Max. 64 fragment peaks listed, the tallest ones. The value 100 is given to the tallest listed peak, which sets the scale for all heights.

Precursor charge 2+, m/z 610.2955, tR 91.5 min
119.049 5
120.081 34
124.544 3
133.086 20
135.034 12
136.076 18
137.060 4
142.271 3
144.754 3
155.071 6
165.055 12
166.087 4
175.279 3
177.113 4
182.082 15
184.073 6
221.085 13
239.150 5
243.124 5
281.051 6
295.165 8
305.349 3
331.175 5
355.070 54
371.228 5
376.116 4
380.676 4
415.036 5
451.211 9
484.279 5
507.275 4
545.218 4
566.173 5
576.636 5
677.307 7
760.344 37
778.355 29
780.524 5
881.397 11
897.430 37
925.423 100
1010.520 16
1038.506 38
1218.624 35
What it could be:
1. RMYPETFLY - secure
Modifications: none; Molecular formula: C58H82N12O15S; Monoisotopic mass: 1218.5743 Da; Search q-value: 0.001; Source protein: Dipeptidase 1 (DPEP1, P16444); Organism: Homo sapiens
Annotated peaks: 182.08 y1 | 295.17 y2 | 451.21 b3 | 677.31 b5 | 778.36 b6 | 925.42 b7 | 1038.51 b8 | 760.34 b6-H2O | 380.68 b6-H2O++ | 897.43 a7 | 120.08 immonium F | 136.08 immonium Y

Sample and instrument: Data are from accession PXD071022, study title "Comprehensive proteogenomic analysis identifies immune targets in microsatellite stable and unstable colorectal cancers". The origin of the sample is Homo sapiens. Sample conditions: material: primary tumor tissue (colon); clinical group: mucinous adenocarcinoma; extract: HLA class I peptides (W6/32 immunoprecipitation). Protease digestion: not performed. The mass spectrometer was Orbitrap Ascend.